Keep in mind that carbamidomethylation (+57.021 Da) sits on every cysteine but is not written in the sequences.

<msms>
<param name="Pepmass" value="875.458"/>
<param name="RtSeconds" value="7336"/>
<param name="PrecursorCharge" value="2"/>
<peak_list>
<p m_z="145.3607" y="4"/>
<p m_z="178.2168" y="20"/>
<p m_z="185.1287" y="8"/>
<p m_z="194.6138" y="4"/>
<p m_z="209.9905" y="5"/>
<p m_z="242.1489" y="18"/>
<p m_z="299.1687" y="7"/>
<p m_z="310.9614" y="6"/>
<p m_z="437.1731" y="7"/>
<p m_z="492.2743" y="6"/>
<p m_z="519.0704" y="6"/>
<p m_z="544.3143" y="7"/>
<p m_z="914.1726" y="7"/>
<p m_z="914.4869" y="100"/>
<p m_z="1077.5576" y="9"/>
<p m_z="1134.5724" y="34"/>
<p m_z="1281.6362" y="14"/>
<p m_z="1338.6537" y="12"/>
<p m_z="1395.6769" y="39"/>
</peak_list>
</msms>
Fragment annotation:
b2: 185.1287
b3: 242.1489
int. AIN: 299.1687
y5: 544.3143
y9: 914.4869
y10: 1077.5576
y11: 1134.5724
y12: 1281.6362
y13: 1338.6537
y14: 1395.6769
Rank 1: ALGIGGFGYPAMAAINAR (0.99)
Formula: C79H124N22O21S
Matched intensity: 79%
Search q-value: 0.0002
Protein: Protein disulfide-isomerase A6 (PDIA6, Q15084)
Species: Homo sapiens
Measured neutral mass: 1748.901 Da
Order not shown by the fragments: A1-L2, P10-A13, A14-R18

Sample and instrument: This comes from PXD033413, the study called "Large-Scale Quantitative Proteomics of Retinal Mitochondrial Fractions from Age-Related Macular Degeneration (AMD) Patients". The sample was obtained from Homo sapiens. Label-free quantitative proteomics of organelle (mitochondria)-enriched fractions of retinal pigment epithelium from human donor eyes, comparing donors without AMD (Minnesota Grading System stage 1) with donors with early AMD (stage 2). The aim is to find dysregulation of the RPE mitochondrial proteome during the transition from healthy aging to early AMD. Recorded for this sample: material: retinal pigment epithelium, organelle-enriched fraction; clinical group: early AMD (Minnesota Grading System stage 2). Protease for the digest: trypsin. Instrument of acquisition: Orbitrap Fusion Lumos.